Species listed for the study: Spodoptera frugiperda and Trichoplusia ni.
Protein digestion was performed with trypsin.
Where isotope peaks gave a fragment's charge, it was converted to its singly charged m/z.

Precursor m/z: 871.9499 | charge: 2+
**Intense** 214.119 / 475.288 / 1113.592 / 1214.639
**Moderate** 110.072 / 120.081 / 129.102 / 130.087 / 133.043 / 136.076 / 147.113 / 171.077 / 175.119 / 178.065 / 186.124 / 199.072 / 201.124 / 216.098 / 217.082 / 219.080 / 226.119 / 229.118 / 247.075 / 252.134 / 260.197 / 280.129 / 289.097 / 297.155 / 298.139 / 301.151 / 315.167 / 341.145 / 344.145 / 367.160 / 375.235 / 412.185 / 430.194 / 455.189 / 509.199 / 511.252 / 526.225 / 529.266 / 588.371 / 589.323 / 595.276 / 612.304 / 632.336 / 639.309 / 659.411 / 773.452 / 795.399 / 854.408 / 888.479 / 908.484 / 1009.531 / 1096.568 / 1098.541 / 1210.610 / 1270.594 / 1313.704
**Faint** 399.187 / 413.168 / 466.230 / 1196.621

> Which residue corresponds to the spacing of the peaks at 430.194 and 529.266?
A residue mass of 99.068, that of valine (V), matches the observed gap of 99.072.

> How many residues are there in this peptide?
Length: 16 residues.

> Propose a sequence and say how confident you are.
* ESVNVTPQDNAISQLK [almost certain]

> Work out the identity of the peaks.
147.113	y1
260.197	y2
475.288	y4
588.371	y5
659.411	y6
773.452	y7
888.479	y8
1113.592	y10
1214.639	y11
1313.704	y12
217.082	b2
430.194	b4
529.266	b5
129.102	y1-H2O
130.087	y1-NH3
1096.568	y10-NH3
1196.621	y11-H2O
199.072	b2-H2O
298.139	b3-H2O
412.185	b4-H2O
413.168	b4-NH3
511.252	b5-H2O
612.304	b6-H2O
186.124	int. VN-CO
201.124	int. VT
214.119	int. VN
216.098	int. SQ
226.119	int. PQ
297.155	int. NVT-H2O
301.151	int. SVN
315.167	int. NVT
341.145	int. PQD
455.189	int. PQDN
526.225	int. PQDNA
639.309	int. PQDNAI